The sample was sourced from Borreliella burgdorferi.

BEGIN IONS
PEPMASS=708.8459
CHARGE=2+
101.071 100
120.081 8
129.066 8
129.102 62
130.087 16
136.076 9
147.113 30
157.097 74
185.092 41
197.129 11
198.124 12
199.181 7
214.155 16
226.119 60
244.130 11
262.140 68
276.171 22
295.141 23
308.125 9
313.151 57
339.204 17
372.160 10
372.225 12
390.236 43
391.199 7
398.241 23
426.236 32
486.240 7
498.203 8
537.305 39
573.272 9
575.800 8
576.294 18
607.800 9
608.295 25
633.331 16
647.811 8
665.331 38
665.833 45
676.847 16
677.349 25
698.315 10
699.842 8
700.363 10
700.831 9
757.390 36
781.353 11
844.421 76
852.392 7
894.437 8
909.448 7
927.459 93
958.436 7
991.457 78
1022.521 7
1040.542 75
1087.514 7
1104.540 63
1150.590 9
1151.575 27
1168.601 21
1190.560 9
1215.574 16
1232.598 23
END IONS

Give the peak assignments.
147.113 (y1 +K), 262.140 (y2 +D), 390.236 (y3 +K), 537.305 (y4 +F), 700.363 (y5 +Y), 757.390 (y6 +G), 844.421 (y7 +S), 991.457 (y8 +M[Oxidation]), 1104.540 (y9 +I), 1232.598 (y10 +Q), 665.331 (y11²⁺ +P), 185.092 (b2 +SP), 313.151 (b3 +Q), 426.236 (b4 +I), 573.272 (b5 +M[Oxidation]), 129.102 (y1-H2O), 130.087 (y1-NH3), 244.130 (y2-H2O), 372.225 (y3-H2O), 927.459 (y8-CH4SO), 1040.542 (y9-CH4SO), 1087.514 (y9-NH3), 1168.601 (y10-CH4SO), 1215.574 (y10-NH3), 607.800 (y10-H2O²⁺), 608.295 (y10-NH3²⁺), 633.331 (y11-CH4SO²⁺), 295.141 (b3-H2O), 157.097 (a2), 398.241 (a4), 676.847 (precursor-CH4SO²⁺), 699.842 (precursor-H2O²⁺), 198.124 (int. PQ-CO), 226.119 (int. PQ), 276.171 (int. FK), 308.125 (int. SGY), 339.204 (int. PQI), 391.199 (int. FKD), 486.240 (int. PQIM[Oxidation]), 101.071 (imm. Q), 120.081 (imm. F), 136.076 (imm. Y), 665.833 (y11²⁺ M+1), 677.349 (precursor-CH4SO²⁺ M+1)

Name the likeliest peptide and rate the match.
- SPQIM[Oxidation]SGYFKDK | 0.99

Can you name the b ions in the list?
b2, b3, b4 and b5.

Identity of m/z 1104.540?
m/z 1104.540 is y9: the last 9 residues (IMSGYFKDK), charge 1+.

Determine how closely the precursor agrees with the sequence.
Theory gives m/z 708.8450; the error is then +1.2 ppm.

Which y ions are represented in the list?
y1, y2, y3, y4, y5, y6, y7, y8, y9, y10 and y11.